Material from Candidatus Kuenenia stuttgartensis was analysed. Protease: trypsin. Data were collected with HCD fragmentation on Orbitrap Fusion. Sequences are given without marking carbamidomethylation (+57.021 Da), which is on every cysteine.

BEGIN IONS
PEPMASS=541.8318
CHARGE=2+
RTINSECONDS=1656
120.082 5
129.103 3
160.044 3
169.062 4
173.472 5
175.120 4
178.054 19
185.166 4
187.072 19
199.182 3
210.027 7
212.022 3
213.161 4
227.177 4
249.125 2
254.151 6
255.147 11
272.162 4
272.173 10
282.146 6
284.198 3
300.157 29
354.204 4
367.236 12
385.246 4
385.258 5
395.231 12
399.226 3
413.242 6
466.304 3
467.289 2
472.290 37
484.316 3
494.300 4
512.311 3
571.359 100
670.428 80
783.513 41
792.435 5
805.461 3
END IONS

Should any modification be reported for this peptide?
No.

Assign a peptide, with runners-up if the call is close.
{"EGLLVVSLPR": "99%"}

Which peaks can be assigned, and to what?
175.120 y1
272.173 y2
385.258 y3
472.290 y4
571.359 y5
670.428 y6
783.513 y7
187.072 b2
300.157 b3
413.242 b4
512.311 b5
255.147 y2-NH3
169.062 b2-H2O
282.146 b3-H2O
395.231 b4-H2O
494.300 b5-H2O
272.162 a3
385.246 a4
484.316 a5
185.166 internal LV-CO
199.182 internal LL-CO
213.161 internal LV
227.177 internal LL
284.198 internal GLL